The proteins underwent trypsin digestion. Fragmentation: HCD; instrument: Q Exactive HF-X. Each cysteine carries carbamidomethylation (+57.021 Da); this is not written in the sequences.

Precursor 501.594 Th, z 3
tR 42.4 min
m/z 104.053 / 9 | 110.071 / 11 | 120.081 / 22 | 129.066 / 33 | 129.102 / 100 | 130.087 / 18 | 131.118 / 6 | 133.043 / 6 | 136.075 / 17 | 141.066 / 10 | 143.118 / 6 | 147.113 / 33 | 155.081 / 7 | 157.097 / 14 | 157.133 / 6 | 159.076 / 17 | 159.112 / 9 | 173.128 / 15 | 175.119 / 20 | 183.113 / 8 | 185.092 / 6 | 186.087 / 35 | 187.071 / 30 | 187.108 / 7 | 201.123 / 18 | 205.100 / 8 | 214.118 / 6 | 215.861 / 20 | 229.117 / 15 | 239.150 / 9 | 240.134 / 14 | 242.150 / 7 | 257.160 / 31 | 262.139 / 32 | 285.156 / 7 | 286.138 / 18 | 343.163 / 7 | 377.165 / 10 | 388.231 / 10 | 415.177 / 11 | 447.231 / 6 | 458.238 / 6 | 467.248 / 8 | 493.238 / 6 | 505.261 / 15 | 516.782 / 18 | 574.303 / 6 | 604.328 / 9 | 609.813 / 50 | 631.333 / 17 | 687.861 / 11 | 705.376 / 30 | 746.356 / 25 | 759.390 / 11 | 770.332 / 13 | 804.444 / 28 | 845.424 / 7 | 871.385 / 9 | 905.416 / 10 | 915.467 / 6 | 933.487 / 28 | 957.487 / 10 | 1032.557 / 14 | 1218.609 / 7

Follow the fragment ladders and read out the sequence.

Converting the precursor at m/z 501.594 (3+) to neutral mass gives 1501.760 Da.

y series, reading in from the C-terminus, initial value water plus a proton (19.018):
y1 147.113: +128.095 = K
y2 262.139: +115.026 = D
y3 377.165: +115.026 = D
y4 505.261: +128.096 = K
y5 604.328: +99.067 = V
y6 705.376: +101.048 = T
y7 804.444: +99.068 = V
y8 933.487: +129.043 = E
y9 1032.557: +99.070 = V
y11 1218.609: +186.052 = tentatively A + D, or E + G, order unknown
End of the y ladder to MH+: 284.16 = tentatively Q + R, order unknown

Beginning at a proton (1.007), read the b ions from the N-terminus:
b? 129.066: +128.059 = tentatively Q, or A + G, order unknown
b? 186.087: +57.021 = G
b? 285.156: +99.069 = V

That gives [128.059 Da]GV[186.052 Da]VEVTVKDDK; these steps do not settle the rest.

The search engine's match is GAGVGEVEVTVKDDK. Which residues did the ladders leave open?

Gap 128.059 -> GA (128.059)
Gap 186.052 -> GE (186.064)
Its calculated mass is 1501.762 Da, and the precursor gives 1501.760.

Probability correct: 99%
Peaks accounted for:
129.066 → b2
129.102 → y1-H2O
130.087 → y1-NH3
147.113 → y1
186.087 → b3
214.118 → int. GVG
257.160 → a4
262.139 → y2
285.156 → b4
286.138 → int. VGE
343.163 → int. GVGE
377.165 → y3
458.238 → y8-H2O++
467.248 → y8++
505.261 → y4
516.782 → y9++
604.328 → y5
609.813 → y11++
687.861 → y13++
705.376 → y6
804.444 → y7
933.487 → y8
1032.557 → y9
1218.609 → y11